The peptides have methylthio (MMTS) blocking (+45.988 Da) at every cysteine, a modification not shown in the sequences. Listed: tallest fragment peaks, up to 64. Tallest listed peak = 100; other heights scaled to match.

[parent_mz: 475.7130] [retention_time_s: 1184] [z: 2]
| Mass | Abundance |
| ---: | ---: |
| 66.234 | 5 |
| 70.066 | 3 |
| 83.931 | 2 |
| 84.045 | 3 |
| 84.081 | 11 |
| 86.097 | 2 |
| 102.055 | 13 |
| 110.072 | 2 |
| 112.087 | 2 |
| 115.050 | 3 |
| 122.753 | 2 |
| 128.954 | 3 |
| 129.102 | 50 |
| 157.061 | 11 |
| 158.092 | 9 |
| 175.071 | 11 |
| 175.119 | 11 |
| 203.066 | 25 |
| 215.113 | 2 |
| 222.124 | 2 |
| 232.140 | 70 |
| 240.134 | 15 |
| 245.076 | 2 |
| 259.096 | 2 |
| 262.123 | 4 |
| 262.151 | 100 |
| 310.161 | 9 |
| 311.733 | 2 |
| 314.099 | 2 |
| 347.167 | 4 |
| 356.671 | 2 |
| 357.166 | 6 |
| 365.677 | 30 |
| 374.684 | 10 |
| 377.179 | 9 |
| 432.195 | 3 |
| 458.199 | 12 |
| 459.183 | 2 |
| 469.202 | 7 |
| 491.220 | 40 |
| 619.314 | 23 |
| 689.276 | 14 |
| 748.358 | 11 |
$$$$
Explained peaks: 175.119 is y1 +R | 262.151 is y2 +S | 377.179 is y3 +D | 491.220 is y4 +N | 619.314 is y5 +K | 310.161 is y5^2+ | 748.358 is y6 +E | 374.684 is y6^2+ | 432.195 is y7^2+ +D | 203.066 is b2 +SD | 689.276 is b6 | 158.092 is y1-NH3 | 365.677 is y6-H2O^2+ | 314.099 is b3-H2O | 175.071 is a2 | 245.076 is internal-DE | 84.045 is imm. E-H2O | 84.081 is imm. K-NH3 | 102.055 is imm. E | 112.087 is imm. R-NH3
Rank 1: SDEKNDSR
Confidence: 99%
Modified residues: none
Monoisotopic mass: 949.4101 Da
Intensity explained: 61%
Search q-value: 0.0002
Measured neutral mass: 949.411 Da
Residues whose order the peaks leave open: none

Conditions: Organism: Saccharomyces cerevisiae. Proteins were proteolysed with trypsin. The instrument in this experiment was Q Exactive.